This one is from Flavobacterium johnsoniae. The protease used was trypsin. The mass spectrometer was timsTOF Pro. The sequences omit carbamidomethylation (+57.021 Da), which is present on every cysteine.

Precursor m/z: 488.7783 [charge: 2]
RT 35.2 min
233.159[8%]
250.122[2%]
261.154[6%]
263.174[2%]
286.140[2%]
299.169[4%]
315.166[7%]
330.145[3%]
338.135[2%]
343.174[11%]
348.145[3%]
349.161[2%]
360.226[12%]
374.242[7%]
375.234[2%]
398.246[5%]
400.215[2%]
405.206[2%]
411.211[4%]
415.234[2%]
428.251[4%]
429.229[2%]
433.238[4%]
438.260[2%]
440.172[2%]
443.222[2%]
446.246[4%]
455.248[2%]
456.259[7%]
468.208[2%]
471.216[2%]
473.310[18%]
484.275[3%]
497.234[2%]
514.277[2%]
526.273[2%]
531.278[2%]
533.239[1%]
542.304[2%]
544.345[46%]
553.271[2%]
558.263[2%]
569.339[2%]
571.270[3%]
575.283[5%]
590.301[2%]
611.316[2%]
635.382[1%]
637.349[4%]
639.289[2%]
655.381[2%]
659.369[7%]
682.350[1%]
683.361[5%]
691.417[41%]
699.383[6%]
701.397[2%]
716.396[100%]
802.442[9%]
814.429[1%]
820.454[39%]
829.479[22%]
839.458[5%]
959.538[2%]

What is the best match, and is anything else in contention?
GVEFAINVK
Probability: 90%
Competing matches: none in contention

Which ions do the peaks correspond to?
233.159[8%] none
250.122[2%] none
261.154[6%] none
263.174[2%] none
286.140[2%] b3
299.169[4%] none
315.166[7%] none
330.145[3%] none
338.135[2%] none
343.174[11%] none
348.145[3%] none
349.161[2%] none
360.226[12%] y3
374.242[7%] none
375.234[2%] none
398.246[5%] none
400.215[2%] none
405.206[2%] none
411.211[4%] none
415.234[2%] none
428.251[4%] none
429.229[2%] none
433.238[4%] none
438.260[2%] none
440.172[2%] none
443.222[2%] none
446.246[4%] none
455.248[2%] none
456.259[7%] none
468.208[2%] none
471.216[2%] none
473.310[18%] y4
484.275[3%] none
497.234[2%] none
514.277[2%] none
526.273[2%] none
531.278[2%] none
533.239[1%] none
542.304[2%] none
544.345[46%] y5
553.271[2%] none
558.263[2%] none
569.339[2%] none
571.270[3%] none
575.283[5%] none
590.301[2%] none
611.316[2%] none
635.382[1%] none
637.349[4%] none
639.289[2%] none
655.381[2%] none
659.369[7%] none
682.350[1%] none
683.361[5%] none
691.417[41%] y6
699.383[6%] none
701.397[2%] none
716.396[100%] none
802.442[9%] y7-H2O
814.429[1%] none
820.454[39%] y7
829.479[22%] none
839.458[5%] none
959.538[2%] none
Probable second peptide in the scan: FLGDGLINK, charge 2, m/z 488.78; its peaks: 261.154 -> y2; 374.242 -> y3; 659.369 -> y6; 716.396 -> b7; 829.479 -> y8